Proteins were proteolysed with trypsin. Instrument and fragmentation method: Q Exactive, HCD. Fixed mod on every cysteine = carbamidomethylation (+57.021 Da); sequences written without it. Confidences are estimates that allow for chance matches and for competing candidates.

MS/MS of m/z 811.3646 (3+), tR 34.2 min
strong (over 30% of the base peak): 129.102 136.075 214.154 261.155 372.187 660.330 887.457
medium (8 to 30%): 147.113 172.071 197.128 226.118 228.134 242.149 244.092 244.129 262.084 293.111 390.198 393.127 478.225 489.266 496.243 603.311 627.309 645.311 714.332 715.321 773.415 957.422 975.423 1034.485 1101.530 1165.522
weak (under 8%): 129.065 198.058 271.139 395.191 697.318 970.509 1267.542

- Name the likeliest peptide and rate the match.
  - QISTTNSAGDYEMM(ox)NIGNVENK (good, 95%)

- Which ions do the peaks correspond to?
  [(147.113, "y1"), (261.155, "y2"), (390.198, "y3"), (489.266, "y4"), (603.311, "y5"), (660.330, "y6"), (773.415, "y7"), (887.457, "y8"), (1034.485, "y9"), (1165.522, "y10"), (242.149, "b2"), (1267.542, "b12"), (129.102, "y1-H2O"), (244.129, "y2-NH3"), (372.187, "y3-H2O"), (1101.530, "y10-CH4SO"), (627.309, "b6-H2O"), (715.321, "b7-NH3"), (957.422, "b10-H2O"), (214.154, "a2"), (129.065, "int. AG"), (172.071, "int. GN"), (228.134, "int. NI"), (244.092, "int. EN"), (262.084, "int. M(ox)N"), (271.139, "int. GNV"), (293.111, "int. YE"), (393.127, "int. MM(ox)N"), (136.075, "imm Y")]